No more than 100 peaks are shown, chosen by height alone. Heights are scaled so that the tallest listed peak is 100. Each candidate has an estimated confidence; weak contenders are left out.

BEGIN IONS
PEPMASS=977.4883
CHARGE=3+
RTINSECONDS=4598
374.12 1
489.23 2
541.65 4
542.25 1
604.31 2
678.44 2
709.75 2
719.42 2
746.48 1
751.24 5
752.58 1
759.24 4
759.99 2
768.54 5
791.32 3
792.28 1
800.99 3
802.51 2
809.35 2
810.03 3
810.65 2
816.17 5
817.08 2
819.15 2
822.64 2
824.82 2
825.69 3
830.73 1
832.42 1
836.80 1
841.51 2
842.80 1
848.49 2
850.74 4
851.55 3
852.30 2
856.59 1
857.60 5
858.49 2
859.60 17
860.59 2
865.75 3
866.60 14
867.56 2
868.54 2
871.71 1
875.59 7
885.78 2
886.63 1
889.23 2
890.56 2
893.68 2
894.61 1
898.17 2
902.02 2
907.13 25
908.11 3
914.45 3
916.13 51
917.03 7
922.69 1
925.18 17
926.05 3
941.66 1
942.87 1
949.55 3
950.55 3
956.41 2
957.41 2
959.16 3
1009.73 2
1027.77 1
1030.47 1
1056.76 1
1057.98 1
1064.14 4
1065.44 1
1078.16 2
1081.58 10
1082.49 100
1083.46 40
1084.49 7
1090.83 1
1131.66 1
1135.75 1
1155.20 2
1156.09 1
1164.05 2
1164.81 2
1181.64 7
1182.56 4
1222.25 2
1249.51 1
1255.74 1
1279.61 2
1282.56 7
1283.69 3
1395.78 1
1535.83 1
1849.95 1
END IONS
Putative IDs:
1) KAAEDYLGTSVTEAVITVPAYFN[+0.9840]DAQR | 0.95
Backbone bonds with an ion: 10 of 26
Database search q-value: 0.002
Protein match: Chaperone protein DnaK (dnaK, A0A4Q0T1G3)
Protein positions: 122-148
Neutral mass: 2929.443 Da
Ions assigned: {"1082.49": "y9", "916.13": "b18-H2O^2+", "1083.46": "y9 M+1", "925.18": "b18^2+", "866.60": "b17-H2O^2+", "1081.58": "b21-H2O^2+", "1282.56": "y11", "1181.64": "y10", "875.59": "b17^2+", "768.54": "b15^2+", "751.24": "y6", "1182.56": "y10 M+1", "914.45": "y7", "1283.69": "y11 M+1", "791.32": "b7", "949.55": "b9", "824.82": "b16^2+", "848.49": "b8", "1155.20": "b22-H2O^2+", "604.31": "y5", "792.28": "b7 M+1"}

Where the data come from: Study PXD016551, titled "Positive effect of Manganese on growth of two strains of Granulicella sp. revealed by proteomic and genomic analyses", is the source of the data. The sample was sourced from Granulicella sp. Proteins were cut into peptides with trypsin. Fragment spectra were generated by CID and measured on LTQ Orbitrap Velos. Fragment masses are of low resolution, good to about 0.5 m/z.